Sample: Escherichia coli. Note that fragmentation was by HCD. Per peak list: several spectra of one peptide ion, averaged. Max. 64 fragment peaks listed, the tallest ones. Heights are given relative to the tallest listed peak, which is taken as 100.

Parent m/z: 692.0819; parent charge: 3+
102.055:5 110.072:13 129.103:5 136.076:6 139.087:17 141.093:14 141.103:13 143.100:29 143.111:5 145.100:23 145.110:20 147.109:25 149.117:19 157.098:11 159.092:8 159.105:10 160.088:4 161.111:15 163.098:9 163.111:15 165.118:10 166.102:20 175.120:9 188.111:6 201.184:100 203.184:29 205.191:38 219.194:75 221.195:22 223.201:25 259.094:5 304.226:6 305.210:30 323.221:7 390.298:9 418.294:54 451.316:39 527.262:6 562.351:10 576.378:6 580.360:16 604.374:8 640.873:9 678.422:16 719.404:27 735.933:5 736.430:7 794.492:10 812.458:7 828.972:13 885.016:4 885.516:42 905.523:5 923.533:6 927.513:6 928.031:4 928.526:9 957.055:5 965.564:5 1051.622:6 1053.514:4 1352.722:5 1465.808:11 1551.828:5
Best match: (itraq8)-LWDK(itraq8)ETLEK(itraq8)
Confidence: 99%
Other contenders: n/a
Modified residues: an iTRAQ 8-plex tag on the N-terminus, an iTRAQ 8-plex tag on K4 and an iTRAQ 8-plex tag on K9; Formula: C74[13C]21H156N21[15N]3O26; Monoisotopic mass: 2073.2238 Da; Explained intensity: 28%; Bonds covered: 7 of 8; Source protein: Phosphoribosylaminoimidazole-succinocarboxamide synthase (purC, P0A7D7); Residues: 200-208; Taxon: Escherichia coli; Order not fixed by the main ion series: T6-L7
What each peak is:
m/z 418.294: b1
m/z 451.316: y1
m/z 305.210: cleaved tag
m/z 719.404: b3
m/z 678.422: y6^2+
m/z 580.360: y2
m/z 828.972: y8^2+
m/z 794.492: y4
m/z 562.351: y2-H2O
m/z 640.873: b5^2+
m/z 390.298: a1
m/z 159.092: imm W
m/z 604.374: b2
m/z 736.430: y7^2+ M+1
m/z 812.458: b8^2+
m/z 923.533: y5
m/z 102.055: imm E
m/z 905.523: y5-H2O
m/z 735.933: y7^2+